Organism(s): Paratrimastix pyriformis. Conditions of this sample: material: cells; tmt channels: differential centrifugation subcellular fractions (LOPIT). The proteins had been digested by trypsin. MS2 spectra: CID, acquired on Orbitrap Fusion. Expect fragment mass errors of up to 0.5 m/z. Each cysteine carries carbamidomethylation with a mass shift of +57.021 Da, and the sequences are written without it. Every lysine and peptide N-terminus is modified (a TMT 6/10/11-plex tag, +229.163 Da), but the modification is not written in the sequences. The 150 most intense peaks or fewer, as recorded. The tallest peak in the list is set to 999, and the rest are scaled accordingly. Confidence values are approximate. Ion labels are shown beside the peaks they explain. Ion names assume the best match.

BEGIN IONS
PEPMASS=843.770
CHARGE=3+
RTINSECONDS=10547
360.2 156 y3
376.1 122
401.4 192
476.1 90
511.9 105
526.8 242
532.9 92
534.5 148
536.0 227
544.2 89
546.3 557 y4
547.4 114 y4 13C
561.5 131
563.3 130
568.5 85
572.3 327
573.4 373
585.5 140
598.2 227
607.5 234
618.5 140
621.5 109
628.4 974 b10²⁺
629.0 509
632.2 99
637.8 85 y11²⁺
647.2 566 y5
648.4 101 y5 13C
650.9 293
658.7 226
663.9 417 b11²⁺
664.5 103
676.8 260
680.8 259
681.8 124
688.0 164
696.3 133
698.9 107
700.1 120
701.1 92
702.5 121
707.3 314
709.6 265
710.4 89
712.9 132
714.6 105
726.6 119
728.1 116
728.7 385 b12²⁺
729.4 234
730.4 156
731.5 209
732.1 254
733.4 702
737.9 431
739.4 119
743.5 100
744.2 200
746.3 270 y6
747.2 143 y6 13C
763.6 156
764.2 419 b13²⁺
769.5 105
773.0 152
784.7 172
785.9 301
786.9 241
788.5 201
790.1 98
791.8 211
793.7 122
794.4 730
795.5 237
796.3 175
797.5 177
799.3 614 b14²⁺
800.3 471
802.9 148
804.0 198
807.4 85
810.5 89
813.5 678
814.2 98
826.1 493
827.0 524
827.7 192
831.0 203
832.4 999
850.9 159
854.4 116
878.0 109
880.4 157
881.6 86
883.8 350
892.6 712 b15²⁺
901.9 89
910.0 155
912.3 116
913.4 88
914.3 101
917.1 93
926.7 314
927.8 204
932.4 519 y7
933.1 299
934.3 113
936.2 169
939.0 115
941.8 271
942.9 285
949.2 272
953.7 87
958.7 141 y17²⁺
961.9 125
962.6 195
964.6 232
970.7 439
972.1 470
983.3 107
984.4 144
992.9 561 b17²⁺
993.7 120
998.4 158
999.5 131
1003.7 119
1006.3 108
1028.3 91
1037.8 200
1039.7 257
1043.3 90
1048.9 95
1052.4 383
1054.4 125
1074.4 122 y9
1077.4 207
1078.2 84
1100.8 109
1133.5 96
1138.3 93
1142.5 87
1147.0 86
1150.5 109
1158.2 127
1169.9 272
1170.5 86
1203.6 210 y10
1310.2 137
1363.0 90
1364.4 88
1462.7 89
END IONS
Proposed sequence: AAELVEDLNAAEAAWVTWQGR
Confidence: 90%
PTMs: only the fixed ones
Cleavages seen: 10 of 20
From protein: Heterotrimeric G-protein (PAPYR_466, A0ABQ8UWC7)
Residues: 489-509
Neutral mass: 2528.288 Da
Order taken from the database: A1-L4, V5-A10, Q19-R21